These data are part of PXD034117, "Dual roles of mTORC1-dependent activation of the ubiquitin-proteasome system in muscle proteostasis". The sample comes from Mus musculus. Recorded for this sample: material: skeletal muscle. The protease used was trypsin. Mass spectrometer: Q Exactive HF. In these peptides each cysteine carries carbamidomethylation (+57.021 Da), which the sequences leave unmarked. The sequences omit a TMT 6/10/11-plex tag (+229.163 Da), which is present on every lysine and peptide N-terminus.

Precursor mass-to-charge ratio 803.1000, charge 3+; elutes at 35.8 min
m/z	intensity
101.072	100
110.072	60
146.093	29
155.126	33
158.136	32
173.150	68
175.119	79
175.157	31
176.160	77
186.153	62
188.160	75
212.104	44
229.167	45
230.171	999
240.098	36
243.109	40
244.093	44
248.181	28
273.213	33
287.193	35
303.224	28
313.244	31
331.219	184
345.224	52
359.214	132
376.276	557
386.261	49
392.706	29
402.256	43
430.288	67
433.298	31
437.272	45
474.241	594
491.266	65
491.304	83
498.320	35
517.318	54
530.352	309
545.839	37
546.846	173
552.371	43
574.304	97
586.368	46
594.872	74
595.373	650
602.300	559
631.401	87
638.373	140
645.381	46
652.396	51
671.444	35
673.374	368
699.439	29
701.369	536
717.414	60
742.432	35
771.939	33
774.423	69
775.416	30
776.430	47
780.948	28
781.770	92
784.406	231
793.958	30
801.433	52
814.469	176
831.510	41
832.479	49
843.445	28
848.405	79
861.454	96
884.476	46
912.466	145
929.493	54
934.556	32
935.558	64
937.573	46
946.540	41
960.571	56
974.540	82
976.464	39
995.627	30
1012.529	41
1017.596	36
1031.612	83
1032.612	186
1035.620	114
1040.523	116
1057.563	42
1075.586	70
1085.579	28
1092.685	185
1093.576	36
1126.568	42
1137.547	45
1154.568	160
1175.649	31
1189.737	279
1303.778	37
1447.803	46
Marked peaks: 101.07 [imm Q]; 212.10 [NP internal]; 230.17 [whole tag]; 243.11 [QN internal]; 244.09 [DQ internal]; 331.22 [a_1]; 359.21 [b_1]; 376.28 [y_1]; 474.24 [b_2]; 491.30 [y_2]; 498.32 [y_4++]; 546.85 [y_5++]; 552.37 [PPK internal]; 574.30 [a_3]; 586.37 [y_6-H2O++]; 595.37 [y_6++]; 602.30 [b_3]; 638.37 [y_3]; 652.40 [y_7++]; 673.37 [a_4]; 699.44 [PPKF internal]; 701.37 [b_4]; 717.41 [PKFD internal]; 771.94 [y_9-NH3++]; 781.77 [precursor-CH4SO+++]; 784.41 [b_5-CH4SO]; 814.47 [PPKFD internal]; 848.41 [b_5]; 912.47 [b_6-CH4SO]; 976.46 [b_6]; 995.63 [y_4]; 1040.52 [b_7-CH4SO]; 1092.69 [y_5]; 1154.57 [b_8-CH4SO]; 1189.74 [y_6]; 1303.78 [y_7]
Sequences that fit:
1) EDQVM(ox)QQNPPKFDK - 90%
Modifications: oxidation on M5
Formula: C97[13C]12H174N23[15N]3O32S
Calculated monoisotopic mass: 2406.2822 Da
Share of listed intensity explained: 67%
Probable second peptide in the scan: TVSQESLTPGK (2+), giving 430.29 [b_2]; 433.30 [y_2]; 517.32 [b_3]; 530.35 [y_3]; 631.40 [y_4]; 645.38 [b_4]; 774.42 [b_5]; 861.45 [b_6]; 974.54 [b_7]; 1075.59 [b_8]; 1175.65 [y_9]